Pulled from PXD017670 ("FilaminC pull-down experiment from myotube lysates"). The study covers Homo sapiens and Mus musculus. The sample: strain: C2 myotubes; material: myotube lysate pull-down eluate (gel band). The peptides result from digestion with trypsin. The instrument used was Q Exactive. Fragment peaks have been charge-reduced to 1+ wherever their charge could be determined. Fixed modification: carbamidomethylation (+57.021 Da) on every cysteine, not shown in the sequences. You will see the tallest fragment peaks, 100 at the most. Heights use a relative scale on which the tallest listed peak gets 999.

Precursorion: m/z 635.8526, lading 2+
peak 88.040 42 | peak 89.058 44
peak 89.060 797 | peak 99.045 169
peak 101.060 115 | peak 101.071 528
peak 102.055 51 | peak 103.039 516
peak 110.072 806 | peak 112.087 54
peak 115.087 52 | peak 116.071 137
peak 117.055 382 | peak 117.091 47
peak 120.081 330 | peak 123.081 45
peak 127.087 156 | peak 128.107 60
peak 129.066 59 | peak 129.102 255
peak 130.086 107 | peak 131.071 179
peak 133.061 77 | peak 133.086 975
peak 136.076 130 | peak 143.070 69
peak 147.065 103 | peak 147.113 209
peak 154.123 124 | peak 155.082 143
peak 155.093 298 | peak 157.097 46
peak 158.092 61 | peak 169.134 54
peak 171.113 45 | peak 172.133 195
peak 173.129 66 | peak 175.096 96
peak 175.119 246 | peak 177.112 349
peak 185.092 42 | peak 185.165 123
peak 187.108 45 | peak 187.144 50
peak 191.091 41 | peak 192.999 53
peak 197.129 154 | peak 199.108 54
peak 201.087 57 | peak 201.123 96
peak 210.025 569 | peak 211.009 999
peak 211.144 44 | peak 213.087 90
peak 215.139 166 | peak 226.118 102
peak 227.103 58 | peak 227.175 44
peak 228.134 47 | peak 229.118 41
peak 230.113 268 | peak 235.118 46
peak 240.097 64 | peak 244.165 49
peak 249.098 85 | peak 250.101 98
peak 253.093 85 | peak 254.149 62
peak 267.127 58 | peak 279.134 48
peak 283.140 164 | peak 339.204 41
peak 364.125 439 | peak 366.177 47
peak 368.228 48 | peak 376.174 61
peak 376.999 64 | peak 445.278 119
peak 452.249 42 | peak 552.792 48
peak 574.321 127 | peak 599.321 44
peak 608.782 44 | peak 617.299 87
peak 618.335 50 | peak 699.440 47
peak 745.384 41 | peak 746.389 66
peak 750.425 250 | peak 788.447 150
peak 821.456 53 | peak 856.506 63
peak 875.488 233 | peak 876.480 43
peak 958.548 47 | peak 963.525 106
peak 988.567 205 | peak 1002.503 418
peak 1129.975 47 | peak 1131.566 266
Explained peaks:
- 101.071: imm. Q
- 102.055: imm. E
- 127.087: a2
- 129.102: y1-H2O
- 130.086: y1-NH3
- 147.113: y1
- 155.082: b2
- 283.140: b3
- 445.278: y4
- 574.321: y5
- 788.447: y7
- 875.488: y8
- 988.567: y9
Top candidate: GPQLSTLEGLQK, probability 90%
Modified residues: none
Chemical formula: C55H95N15O19
Explained intensity: 16%
Bond coverage: 7 of 11
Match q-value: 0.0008
Species: Mus musculus